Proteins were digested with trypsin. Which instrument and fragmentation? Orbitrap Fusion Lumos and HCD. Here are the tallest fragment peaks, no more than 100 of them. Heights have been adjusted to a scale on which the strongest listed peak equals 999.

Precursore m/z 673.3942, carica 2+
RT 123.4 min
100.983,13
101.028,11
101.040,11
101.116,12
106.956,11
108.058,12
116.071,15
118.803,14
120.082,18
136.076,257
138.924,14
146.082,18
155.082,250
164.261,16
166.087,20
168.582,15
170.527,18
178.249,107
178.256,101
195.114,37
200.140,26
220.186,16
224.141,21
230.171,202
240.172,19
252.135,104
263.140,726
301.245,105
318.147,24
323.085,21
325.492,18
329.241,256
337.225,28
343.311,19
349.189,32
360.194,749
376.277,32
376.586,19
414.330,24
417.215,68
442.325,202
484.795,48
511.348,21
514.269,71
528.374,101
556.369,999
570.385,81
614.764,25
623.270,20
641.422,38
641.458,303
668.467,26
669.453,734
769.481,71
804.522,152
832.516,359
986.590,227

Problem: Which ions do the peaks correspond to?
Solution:
| m/z | ion |
|---|---|
| 166.087 | y1 |
| 263.140 | y2 |
| 360.194 | y3 |
| 417.215 | y4 |
| 514.269 | y5 |
| 329.241 | b1 |
| 442.325 | b2 |
| 556.369 | b3 |
| 669.453 | b4 |
| 832.516 | b5 |
| 986.590 | b7 |
| 301.245 | a1 |
| 414.330 | a2 |
| 528.374 | a3 |
| 641.458 | a4 |
| 804.522 | a5 |
| 155.082 | int PG |
| 195.114 | int PP |
| 252.135 | int PGP |
| 318.147 | int YPG |
| 349.189 | int PGPP |
| 120.082 | Imm-F |
| 136.076 | Imm-Y |
| 230.171 | whole tag |

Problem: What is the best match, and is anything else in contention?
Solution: (tmt)-VLNIYPGPPF
P(correct): 0.99